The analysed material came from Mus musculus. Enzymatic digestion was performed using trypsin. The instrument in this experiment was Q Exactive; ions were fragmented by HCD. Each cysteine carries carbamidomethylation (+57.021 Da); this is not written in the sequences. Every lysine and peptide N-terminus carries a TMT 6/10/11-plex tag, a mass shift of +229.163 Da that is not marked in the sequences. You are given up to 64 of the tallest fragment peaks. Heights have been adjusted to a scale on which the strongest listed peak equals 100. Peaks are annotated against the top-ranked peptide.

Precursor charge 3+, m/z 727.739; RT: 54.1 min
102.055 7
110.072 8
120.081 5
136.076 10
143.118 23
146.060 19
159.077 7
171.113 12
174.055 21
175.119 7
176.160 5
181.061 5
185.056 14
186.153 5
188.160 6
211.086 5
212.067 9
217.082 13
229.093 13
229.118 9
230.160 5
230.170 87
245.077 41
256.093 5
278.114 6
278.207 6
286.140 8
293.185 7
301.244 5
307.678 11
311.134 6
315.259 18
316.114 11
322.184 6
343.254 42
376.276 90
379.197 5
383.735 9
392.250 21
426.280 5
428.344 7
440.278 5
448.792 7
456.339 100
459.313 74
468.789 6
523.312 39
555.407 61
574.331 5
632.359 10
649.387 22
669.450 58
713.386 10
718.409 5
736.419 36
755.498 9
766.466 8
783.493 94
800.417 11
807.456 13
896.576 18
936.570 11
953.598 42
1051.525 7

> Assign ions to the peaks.
| m/z | ion |
|---|---|
| 102.055 | imm(E) |
| 143.118 | internal LG-CO |
| 159.077 | internal AS |
| 171.113 | internal LG |
| 217.082 | internal DE-CO |
| 229.093 | internal NN |
| 229.118 | internal ID |
| 230.170 | whole tag |
| 245.077 | internal DE |
| 278.114 | internal SW(kyn) |
| 286.140 | internal GID |
| 315.259 | a1 |
| 316.114 | internal DEA |
| 343.254 | b1 |
| 376.276 | y1 |
| 428.344 | a2 |
| 456.339 | b2 |
| 459.313 | y2-CH4SO |
| 523.312 | y2 |
| 555.407 | b3 |
| 649.387 | y3-CH4SO |
| 669.450 | b4 |
| 713.386 | y3 |
| 736.419 | y4-CH4SO |
| 755.498 | a5 |
| 766.466 | b5-NH3 |
| 783.493 | b5 |
| 800.417 | y4 |
| 807.456 | y5-CH4SO |
| 896.576 | b6 |
| 936.570 | b7-NH3 |
| 953.598 | b7 |
| 1051.525 | y7-CH4SO |

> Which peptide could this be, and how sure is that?
* IIVNNLGIDEASW(kyn)M(ox)K (90%)

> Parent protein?
Ryanodine receptor 1 (Ryr1, E9PZQ0), residues 3323 to 3337.

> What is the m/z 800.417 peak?
The ion y4 gives the peak at m/z 800.417; it corresponds to the last 4 residues (SWMK), charge 1+.